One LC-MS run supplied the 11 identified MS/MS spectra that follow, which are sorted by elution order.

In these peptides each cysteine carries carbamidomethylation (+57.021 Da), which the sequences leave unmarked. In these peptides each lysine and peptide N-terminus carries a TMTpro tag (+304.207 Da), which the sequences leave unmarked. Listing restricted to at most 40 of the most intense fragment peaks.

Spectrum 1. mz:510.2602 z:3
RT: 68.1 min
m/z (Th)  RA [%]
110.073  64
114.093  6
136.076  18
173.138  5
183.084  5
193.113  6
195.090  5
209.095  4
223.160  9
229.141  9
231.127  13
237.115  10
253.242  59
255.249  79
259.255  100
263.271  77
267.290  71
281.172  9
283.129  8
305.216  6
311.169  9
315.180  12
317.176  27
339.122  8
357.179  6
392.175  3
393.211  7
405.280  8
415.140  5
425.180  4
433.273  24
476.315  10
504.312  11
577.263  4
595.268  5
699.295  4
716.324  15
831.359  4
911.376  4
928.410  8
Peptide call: QAPPDWSHMR (99%)
PTMs: only the fixed ones
Precursor error: +0.7 ppm
From protein: HIRA-interacting protein 3 (Hirip3, G3I4I2)
Stretches of unproven order: W6-R10
Explained peaks:
| m/z | ion |
|---|---|
| 110.073 | imm. H |
| 305.216 | intact tag |
| 405.280 | a1 |
| 433.273 | b1 |
| 476.315 | a2 |
| 504.312 | b2 |
| 699.295 | y5-17 |
| 716.324 | y5 |
| 831.359 | y6 |
| 911.376 | y7-17 |
| 928.410 | y7 |

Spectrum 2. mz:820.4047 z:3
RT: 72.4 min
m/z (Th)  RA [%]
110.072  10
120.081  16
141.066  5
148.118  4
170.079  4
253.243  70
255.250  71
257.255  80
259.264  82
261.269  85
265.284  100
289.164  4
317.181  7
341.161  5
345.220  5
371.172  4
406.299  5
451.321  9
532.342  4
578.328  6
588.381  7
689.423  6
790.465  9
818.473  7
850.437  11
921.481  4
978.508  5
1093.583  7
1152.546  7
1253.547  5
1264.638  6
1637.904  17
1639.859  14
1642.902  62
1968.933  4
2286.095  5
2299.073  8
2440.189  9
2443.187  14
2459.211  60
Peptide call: WSGQSAGGCGNFQETHK (90%)
PTMs: only the fixed ones
Precursor error: -0.9 ppm
From protein: Calpain-7 (Capn7, A0A8C2MLZ4)
Stretches of unproven order: G3-S5, G8-C9, G10-N11, F12-Q13
Explained peaks:
| m/z | ion |
|---|---|
| 110.072 | imm. H |
| 120.081 | imm. F |
| 345.220 | y3^2 |
| 451.321 | y1 |
| 578.328 | b2 |
| 588.381 | y2 |
| 689.423 | y3 |
| 818.473 | y4 |
| 850.437 | b5 |
| 921.481 | b6 |
| 978.508 | b7 |
| 1093.583 | y6 |
| 1264.638 | y8 |
| 1968.933 | y16 |
| 2459.211 | prec |

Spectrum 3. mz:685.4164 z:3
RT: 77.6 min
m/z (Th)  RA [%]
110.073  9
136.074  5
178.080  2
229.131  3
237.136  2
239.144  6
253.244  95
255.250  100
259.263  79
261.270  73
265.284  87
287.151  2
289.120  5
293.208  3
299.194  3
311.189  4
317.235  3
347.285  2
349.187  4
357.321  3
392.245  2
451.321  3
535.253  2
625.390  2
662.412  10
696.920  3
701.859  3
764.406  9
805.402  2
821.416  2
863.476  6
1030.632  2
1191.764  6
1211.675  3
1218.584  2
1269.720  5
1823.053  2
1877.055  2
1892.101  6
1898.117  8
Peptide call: SGSVEVPKPNK (90%)
PTMs: only the fixed ones
Precursor error: -3.9 ppm
From protein: Nucleolar protein 1 (Nop2, G3GUM9)
Stretches of unproven order: G2-E5, P7-K8, P9-N10
Explained peaks:
| m/z | ion |
|---|---|
| 392.245 | b1 |
| 451.321 | y1 |
| 662.412 | y3 |
| 696.920 | b8^2 |
| 764.406 | b5 |
| 863.476 | b6 |
| 1191.764 | y5 |

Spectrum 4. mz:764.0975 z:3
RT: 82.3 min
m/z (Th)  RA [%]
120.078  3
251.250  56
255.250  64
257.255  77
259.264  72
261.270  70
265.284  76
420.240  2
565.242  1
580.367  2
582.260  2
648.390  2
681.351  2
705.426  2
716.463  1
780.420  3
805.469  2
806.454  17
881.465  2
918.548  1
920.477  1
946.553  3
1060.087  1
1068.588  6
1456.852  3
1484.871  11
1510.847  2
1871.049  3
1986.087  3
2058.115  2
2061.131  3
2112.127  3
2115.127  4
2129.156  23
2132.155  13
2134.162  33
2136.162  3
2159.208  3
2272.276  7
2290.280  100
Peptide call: DFGGVTNGKPEEK (90%)
PTMs: only the fixed ones
Precursor error: -3.5 ppm
Stretches of unproven order: F2-G4, G8-K9, P10-E11
Explained peaks:
| m/z | ion |
|---|---|
| 120.078 | imm. F |
| 420.240 | b1 |
| 580.367 | y2 |
| 648.390 | y6^2 |
| 681.351 | b4 |
| 780.420 | b5 |
| 805.469 | y9^2 |
| 806.454 | y4 |
| 881.465 | b6 |
| 920.477 | b12^2 |
| 1510.847 | y8 |
| 1871.049 | y12 |
| 2290.280 | prec |

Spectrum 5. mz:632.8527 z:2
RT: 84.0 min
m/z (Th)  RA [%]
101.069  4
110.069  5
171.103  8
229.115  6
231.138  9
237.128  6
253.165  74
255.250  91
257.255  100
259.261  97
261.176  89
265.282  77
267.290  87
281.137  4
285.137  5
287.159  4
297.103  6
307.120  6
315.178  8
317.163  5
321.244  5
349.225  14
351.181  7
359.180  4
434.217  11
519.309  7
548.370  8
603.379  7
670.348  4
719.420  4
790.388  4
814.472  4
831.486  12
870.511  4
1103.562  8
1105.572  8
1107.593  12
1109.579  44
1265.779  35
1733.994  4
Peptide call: GLQLDMQR (90%)
PTMs: only the fixed ones
Precursor error: -1.7 ppm
Stretches of unproven order: G1-L2, L4-D5, M6-R8
Explained peaks:
| m/z | ion |
|---|---|
| 434.217 | y3 |
| 603.379 | b3 |
| 790.388 | y6 |
| 814.472 | b5-17 |
| 831.486 | b5 |

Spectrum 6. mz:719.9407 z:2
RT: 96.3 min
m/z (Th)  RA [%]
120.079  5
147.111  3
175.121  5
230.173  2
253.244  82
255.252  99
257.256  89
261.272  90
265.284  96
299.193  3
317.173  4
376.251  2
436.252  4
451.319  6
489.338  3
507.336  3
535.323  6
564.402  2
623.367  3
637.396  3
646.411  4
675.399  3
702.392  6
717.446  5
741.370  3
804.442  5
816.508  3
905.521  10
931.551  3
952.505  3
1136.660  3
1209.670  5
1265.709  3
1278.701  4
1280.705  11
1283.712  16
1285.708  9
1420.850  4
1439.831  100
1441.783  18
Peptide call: LVEAVDGK (85%); none of these (15%)
PTMs: only the fixed ones
Precursor error: -1.4 ppm
Stretches of unproven order: L1-E3
Explained peaks:
| m/z | ion |
|---|---|
| 451.319 | y1 |
| 623.367 | y3 |
| 646.411 | b3 |
| 717.446 | b4 |
| 816.508 | b5 |
| 931.551 | b6 |

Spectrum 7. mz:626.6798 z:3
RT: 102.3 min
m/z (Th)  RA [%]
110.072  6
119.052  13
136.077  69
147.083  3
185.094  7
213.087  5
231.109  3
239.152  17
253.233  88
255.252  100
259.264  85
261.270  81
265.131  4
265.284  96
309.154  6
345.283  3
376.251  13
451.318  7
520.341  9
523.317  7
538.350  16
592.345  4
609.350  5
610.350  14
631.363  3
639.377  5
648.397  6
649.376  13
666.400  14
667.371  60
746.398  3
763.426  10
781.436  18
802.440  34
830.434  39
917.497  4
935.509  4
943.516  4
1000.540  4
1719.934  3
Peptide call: AFSGYLGPDQSK (99%)
PTMs: only the fixed ones
Precursor error: -0.2 ppm
Stretches of unproven order: D9-Q10
Explained peaks:
| m/z | ion |
|---|---|
| 136.077 | imm. Y |
| 376.251 | b1 |
| 451.318 | y1 |
| 520.341 | y2-18 |
| 523.317 | b2 |
| 538.350 | y2 |
| 592.345 | b3-18 |
| 610.350 | b3 |
| 639.377 | a4 |
| 648.397 | y3-18 |
| 649.376 | y3-17 |
| 667.371 | b4 |
| 763.426 | y4-18 |
| 781.436 | y4 |
| 802.440 | a5 |
| 830.434 | b5 |
| 917.497 | y6-18 |
| 935.509 | y6 |
| 943.516 | b6 |
| 1000.540 | b7 |

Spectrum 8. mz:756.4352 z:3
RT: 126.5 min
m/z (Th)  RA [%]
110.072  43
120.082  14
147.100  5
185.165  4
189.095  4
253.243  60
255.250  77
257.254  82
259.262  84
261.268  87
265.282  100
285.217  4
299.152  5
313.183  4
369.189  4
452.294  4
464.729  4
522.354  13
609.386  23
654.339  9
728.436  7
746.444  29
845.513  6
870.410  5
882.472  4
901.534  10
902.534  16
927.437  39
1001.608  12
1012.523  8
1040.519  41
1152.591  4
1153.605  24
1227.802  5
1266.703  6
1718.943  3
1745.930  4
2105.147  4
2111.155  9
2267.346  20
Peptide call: FSDTDGLLIVGVHSAK (99%)
PTMs: only the fixed ones
Precursor error: +0.9 ppm
From protein: NHL repeat-containing protein 2 (Nhlrc2, A0A8C2QI68)
Stretches of unproven order: F1-D3, T4-D5, A15-K16
Explained peaks:
| m/z | ion |
|---|---|
| 110.072 | imm. H |
| 120.082 | imm. F |
| 522.354 | y2 |
| 609.386 | y3 |
| 654.339 | b3 |
| 728.436 | y4-18 |
| 746.444 | y4 |
| 845.513 | y5 |
| 870.410 | b5 |
| 902.534 | y6 |
| 927.437 | b6 |
| 1001.608 | y7 |
| 1012.523 | a7 |
| 1040.519 | b7 |
| 1153.605 | b8 |
| 1745.930 | b14 |

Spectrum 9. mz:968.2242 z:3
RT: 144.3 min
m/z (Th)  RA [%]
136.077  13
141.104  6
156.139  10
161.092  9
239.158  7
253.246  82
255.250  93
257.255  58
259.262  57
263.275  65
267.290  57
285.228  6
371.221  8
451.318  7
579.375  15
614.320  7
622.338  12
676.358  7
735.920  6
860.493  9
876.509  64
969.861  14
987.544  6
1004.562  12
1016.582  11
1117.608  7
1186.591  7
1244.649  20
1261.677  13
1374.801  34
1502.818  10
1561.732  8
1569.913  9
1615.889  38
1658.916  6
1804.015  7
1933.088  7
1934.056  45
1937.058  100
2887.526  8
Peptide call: QLEANGVTSGIQLVLAQPAEQK (90%)
PTMs: only the fixed ones
Precursor error: +3.0 ppm
Stretches of unproven order: Q1-N5, G6-V7, S9-G10, I11-Q12, V14-A16, P18-E20
Explained peaks:
| m/z | ion |
|---|---|
| 451.318 | y1 |
| 579.375 | y2 |
| 860.493 | b5 |
| 876.509 | y5 |
| 987.544 | y6-17 |
| 1004.562 | y6 |
| 1016.582 | b7 |
| 1117.608 | b8 |
| 1244.649 | b10-17 |
| 1261.677 | b10 |
| 1502.818 | b12 |
| 1615.889 | b13 |

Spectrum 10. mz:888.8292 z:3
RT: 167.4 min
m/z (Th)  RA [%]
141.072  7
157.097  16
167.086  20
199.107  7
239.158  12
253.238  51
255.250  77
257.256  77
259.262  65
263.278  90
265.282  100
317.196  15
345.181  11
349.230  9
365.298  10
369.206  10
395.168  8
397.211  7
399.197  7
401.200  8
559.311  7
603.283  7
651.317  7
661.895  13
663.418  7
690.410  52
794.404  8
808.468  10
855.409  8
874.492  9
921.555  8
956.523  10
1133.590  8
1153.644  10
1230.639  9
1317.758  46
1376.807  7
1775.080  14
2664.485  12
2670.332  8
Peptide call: GQSLPSVMGSVPEGILEDIK (90%)
PTMs: only the fixed ones
Precursor error: -1.6 ppm
Stretches of unproven order: G1-L4, P5-S6, V7-V11, P12-I15, E17-K20
Explained peaks:
| m/z | ion |
|---|---|
| 559.311 | b3-18 |
| 690.410 | b4 |
| 808.468 | y4 |
| 874.492 | b6 |
| 921.555 | y5 |
| 956.523 | b7-17 |
| 1230.639 | b10-18 |
| 1317.758 | y9 |
| 2664.485 | prec |

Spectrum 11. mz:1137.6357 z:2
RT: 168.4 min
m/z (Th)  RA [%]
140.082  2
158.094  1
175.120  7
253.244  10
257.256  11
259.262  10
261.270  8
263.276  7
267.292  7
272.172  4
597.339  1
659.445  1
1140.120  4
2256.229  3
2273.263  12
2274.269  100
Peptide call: ILQTNITDDFVIPLDPR (90%)
PTMs: only the fixed ones
Precursor error: -1.0 ppm
Stretches of unproven order: I1-Q3, T4-I12, P13-D15
Explained peaks:
| m/z | ion |
|---|---|
| 158.094 | y1-17 |
| 175.120 | y1 |
| 272.172 | y2 |
| 597.339 | y5 |
| 659.445 | b3 |
| 2274.269 | prec |

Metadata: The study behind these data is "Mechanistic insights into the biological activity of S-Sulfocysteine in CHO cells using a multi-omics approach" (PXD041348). The sample material stems from Cricetulus griseus. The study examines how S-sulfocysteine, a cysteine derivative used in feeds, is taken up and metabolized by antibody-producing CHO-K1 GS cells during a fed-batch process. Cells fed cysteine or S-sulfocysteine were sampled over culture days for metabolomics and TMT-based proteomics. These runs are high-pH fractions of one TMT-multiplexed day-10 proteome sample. The sample was digested using trypsin. Tandem mass spectra were obtained on timsTOF Pro.